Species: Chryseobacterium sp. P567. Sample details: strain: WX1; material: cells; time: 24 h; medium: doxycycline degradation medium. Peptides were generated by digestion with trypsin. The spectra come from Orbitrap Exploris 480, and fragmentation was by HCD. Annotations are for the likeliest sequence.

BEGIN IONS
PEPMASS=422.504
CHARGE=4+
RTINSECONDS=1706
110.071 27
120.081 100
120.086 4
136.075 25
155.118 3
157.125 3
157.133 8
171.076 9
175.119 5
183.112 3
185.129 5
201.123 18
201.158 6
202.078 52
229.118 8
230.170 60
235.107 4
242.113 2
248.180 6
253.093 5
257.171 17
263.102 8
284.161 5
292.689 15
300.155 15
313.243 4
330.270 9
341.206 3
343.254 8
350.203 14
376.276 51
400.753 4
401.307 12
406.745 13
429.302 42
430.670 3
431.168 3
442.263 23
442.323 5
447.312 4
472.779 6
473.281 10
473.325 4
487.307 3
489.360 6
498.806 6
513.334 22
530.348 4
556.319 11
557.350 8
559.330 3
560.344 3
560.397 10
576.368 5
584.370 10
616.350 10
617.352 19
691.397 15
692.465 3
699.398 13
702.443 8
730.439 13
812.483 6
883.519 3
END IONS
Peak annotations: 376.276 = y1 +K(tmt); 513.334 = y2 +H; 257.171 = y2²⁺; 584.370 = y3 +A; 292.689 = y3²⁺; 699.398 = y4 +D; 350.203 = y4²⁺; 812.483 = y5 +L; 406.745 = y5²⁺; 883.519 = y6 +A; 442.263 = y6²⁺; 498.806 = y7²⁺ +I; 556.319 = y8²⁺ +D; 429.302 = b2 +K(tmt)A; 576.368 = b3 +F; 691.397 = b4 +D; 330.270 = a1; 401.307 = a2; 157.133 = internal-IA-CO; 185.129 = internal-IA; 201.123 = internal-DI-CO; 229.118 = internal-DI; 235.107 = internal-FD-CO; 263.102 = internal-FD; 300.155 = internal-DIA; 110.071 = Imm-H; 120.081 = Imm-F; 230.170 = tag ion
Likeliest peptide: K(tmt)AFDIALDAHK(tmt)
P(correct): 0.99
PTMs: a TMT 6/10/11-plex tag on K1 and a TMT 6/10/11-plex tag on K11; Chemical formula: C72[13C]8H129N17[15N]2O20; Bonds covered: 9 of 10; Measured neutral mass: 1685.987 Da; Residues the ladder does not order: K1-A2